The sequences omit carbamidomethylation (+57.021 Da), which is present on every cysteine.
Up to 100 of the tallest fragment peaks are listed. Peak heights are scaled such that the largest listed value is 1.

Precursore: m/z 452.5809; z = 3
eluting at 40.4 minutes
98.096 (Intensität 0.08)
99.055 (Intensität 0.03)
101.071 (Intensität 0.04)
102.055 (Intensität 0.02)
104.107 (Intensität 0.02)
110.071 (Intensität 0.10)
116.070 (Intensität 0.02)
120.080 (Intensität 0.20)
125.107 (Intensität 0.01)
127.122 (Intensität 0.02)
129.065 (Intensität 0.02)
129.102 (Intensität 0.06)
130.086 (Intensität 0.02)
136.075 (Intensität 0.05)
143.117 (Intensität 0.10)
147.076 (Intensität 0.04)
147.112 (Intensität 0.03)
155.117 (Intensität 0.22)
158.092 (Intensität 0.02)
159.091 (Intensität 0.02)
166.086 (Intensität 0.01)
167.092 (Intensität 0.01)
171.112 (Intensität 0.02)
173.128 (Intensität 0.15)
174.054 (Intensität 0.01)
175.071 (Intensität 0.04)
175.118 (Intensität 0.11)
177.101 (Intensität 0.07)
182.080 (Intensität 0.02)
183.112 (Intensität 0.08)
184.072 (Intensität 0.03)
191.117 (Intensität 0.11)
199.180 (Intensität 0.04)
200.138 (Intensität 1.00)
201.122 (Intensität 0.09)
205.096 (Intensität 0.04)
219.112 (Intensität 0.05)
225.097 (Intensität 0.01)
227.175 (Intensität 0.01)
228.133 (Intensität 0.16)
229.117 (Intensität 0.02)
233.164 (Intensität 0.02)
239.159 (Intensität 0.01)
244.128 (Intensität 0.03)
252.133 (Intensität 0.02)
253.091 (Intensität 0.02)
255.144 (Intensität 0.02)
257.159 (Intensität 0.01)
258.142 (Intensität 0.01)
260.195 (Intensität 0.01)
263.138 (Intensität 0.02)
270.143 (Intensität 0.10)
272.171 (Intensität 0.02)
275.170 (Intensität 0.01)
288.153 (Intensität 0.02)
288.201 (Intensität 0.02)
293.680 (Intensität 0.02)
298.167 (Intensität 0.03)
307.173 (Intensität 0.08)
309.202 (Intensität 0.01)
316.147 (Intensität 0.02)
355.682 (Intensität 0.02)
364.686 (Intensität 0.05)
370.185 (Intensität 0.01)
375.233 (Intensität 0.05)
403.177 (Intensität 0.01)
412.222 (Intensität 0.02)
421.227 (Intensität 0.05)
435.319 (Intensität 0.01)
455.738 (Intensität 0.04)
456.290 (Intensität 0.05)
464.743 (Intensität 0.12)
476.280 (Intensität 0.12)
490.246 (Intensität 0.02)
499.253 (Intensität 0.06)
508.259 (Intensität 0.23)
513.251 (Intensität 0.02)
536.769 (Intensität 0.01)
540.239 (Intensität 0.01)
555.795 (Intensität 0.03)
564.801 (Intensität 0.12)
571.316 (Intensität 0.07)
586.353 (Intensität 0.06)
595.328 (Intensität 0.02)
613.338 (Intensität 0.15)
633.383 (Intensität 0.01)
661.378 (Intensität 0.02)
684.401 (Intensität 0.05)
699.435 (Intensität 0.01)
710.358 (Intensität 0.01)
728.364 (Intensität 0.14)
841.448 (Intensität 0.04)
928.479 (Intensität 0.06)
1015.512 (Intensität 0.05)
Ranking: no peptide assigned
Measured neutral mass: 1354.721 Da

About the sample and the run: Experimental condition: material: liver. The protein sample was treated with trypsin for digestion. The spectra were recorded with HCD fragmentation.